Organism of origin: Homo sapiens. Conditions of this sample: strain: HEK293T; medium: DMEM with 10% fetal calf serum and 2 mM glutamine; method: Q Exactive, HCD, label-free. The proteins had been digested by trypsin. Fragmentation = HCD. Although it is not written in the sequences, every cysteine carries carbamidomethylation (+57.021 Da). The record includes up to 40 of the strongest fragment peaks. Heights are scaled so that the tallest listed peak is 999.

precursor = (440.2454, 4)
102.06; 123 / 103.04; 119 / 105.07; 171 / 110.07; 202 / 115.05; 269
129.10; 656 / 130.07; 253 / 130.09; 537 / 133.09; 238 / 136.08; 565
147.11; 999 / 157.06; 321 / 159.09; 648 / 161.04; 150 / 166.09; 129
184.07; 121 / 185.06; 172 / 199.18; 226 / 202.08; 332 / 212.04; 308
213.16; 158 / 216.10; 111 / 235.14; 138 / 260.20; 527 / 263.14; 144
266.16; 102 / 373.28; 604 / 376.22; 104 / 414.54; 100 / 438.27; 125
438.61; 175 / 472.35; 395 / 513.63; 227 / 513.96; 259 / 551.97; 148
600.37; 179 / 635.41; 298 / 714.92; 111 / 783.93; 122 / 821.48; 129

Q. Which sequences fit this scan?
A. SNEDLHKLWYVLLK (almost certain)

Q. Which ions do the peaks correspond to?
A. 147.11 [y1] | 129.10 [y1-H2O] | 159.09 [immonium W] | 373.28 [y3] | 136.08 [immonium Y] | 130.09 [y1-NH3] | 260.20 [y2] | 472.35 [y4] | 202.08 [b2] | 635.41 [y5] | 110.07 [immonium H] | 600.37 [y9++] | 438.61 [y10+++ M+1] | 185.06 [b2-NH3] | 213.16 [int(VL)] | 263.14 [int(YV)] | 235.14 [int(YV-CO)] | 821.48 [y6] | 438.27 [y10+++] | 102.06 [immonium E] | 184.07 [b2-H2O] | 376.22 [int(YVL)] | 266.16 [int(HK)]

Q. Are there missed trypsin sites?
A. missed=1; after K7.

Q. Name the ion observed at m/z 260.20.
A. The peak at m/z 260.20 belongs to y2, i.e. the last 2 residues (LK), charge 1+.

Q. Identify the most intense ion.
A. m/z: 147.11 | Ion: y1 | Description: the last residue (K), charge 1+